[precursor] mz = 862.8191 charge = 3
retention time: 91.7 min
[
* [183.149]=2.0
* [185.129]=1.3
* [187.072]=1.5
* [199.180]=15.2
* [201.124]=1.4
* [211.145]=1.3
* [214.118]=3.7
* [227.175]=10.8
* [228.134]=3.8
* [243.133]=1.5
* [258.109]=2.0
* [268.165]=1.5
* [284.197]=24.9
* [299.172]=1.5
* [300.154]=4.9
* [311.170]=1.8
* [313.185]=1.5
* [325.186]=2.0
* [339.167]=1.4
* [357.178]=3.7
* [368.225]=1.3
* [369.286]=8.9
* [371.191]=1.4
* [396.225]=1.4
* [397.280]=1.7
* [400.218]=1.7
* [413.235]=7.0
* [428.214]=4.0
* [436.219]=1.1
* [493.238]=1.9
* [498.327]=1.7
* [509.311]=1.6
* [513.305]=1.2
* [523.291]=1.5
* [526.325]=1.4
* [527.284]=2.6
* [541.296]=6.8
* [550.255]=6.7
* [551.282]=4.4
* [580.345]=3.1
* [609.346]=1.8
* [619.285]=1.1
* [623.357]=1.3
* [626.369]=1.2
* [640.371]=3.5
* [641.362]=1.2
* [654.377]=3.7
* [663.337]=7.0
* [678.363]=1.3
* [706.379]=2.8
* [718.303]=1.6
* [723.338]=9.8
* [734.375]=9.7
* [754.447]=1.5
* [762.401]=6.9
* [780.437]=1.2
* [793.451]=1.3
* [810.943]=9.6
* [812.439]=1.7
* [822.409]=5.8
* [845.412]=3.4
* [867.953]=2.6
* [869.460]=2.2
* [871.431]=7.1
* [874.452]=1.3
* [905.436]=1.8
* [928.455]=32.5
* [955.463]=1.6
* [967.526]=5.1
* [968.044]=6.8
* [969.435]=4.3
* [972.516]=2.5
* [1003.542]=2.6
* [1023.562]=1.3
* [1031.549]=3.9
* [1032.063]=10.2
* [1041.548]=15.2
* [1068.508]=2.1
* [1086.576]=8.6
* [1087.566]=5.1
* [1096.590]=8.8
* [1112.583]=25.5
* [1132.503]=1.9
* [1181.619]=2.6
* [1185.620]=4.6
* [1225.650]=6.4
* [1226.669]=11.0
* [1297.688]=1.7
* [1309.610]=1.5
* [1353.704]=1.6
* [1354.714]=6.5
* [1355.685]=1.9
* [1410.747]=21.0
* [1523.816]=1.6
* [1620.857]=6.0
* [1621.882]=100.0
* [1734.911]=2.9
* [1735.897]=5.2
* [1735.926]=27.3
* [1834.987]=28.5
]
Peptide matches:
1. ILGLEGAVVNPLGGAIALGHALGSSGSR: 99%
Modified residues: none | Formula: C113H192N34O35 | Calculated monoisotopic mass: 2585.4289 Da | Explained intensity: 45% | Backbone bonds with an ion: 19 of 27 | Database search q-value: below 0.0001 | Protein: acetyl-CoA C-acetyltransferase (SMACR_04779, A0A8S9A127) | Residues: 366-393 | Stretches of unproven order: G6-A7, G14-A15, S24-R28
What each peak is:
- 928.455: y10
- 1112.583: y12
- 284.197: b3
- 1410.747: y16
- 1041.548: y11
- 199.180: a2
- 227.175: b2
- 734.375: y8
- 810.943: y18²⁺
- 369.286: a4
- 1086.576: y24-H2O²⁺
- 871.431: y9
- 663.337: y7
- 413.235: int. LGLE
- 762.401: y17²⁺
- 550.255: y6
- 1225.650: y13
- 1620.857: y18
- 300.154: int. GLE
- 228.134: int. GAV
- 357.178: int. GLEG
- 654.377: b7
- 1734.911: y19
- 867.953: y19²⁺
- 258.109: int. EGA
- 325.186: int. NPL
- 493.238: y5
- 311.170: int. VNP
- 498.327: a5
- 397.280: b4
- 1353.704: y15
- 1523.816: y17
- 313.185: int. VVN
- 268.165: int. PLG
- 299.172: int. LGGA
- 371.191: int. LEGA
- 396.225: int. PLGGA
- 526.325: b5
- 436.219: y9²⁺
Probable co-eluting peptide: AILAGEGDDLPEGAFYM(ox)VGDFASAR [z=3] - b2 185.129, y7 723.338, y8 822.409, b10 955.463, y9 969.435, y10 1132.503

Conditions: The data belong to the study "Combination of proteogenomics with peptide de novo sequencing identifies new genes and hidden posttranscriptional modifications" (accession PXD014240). In terms of species, the sample is from Sordaria macrospora. The sample: strain: R19027 (wild type); genotype: wild type; genome: PRJNA391581; material: mycelium; time: 7 days; medium: BMM liquid medium; method: trypsin digestion, pH 8. Protease used: trypsin.